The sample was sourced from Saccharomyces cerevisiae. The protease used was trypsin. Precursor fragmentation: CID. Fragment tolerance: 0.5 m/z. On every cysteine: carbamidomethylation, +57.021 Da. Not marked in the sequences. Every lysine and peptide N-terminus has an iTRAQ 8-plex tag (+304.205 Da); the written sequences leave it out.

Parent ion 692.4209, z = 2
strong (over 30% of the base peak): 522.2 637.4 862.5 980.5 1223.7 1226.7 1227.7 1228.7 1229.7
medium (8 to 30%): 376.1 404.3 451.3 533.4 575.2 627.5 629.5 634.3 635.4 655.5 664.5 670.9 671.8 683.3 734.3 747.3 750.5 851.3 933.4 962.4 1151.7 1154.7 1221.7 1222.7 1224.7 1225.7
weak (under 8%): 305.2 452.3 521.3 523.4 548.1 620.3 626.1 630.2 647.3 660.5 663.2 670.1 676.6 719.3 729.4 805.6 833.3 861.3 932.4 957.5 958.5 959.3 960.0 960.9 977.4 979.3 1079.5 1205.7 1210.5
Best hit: VETIDAK 99%
Modifications: only the fixed ones
Chemical formula: C47[13C]14H106N14[15N]2O19
Mass error: +3.0 ppm
Share of listed intensity explained: 43%
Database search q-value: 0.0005
From protein: Translation machinery-associated protein 22 (TMA22, P47089)
Position in protein: 180-186
Species: Saccharomyces cerevisiae
Residues the ladder does not order: none
Ion assignments:
y1: 451.3
y2: 522.2
y3: 637.4
y4: 750.5
y6: 980.5
b1: 404.3
b2: 533.4
b3: 634.3
b5: 862.5
b6: 933.4
y3-NH3: 620.3
y6-H2O: 962.4
b4-H2O: 729.4
a4: 719.3
a1 or y4 2+: 376.1
p-H2O 2+: 683.3
y1 isotope: 452.3
b3 isotope: 635.4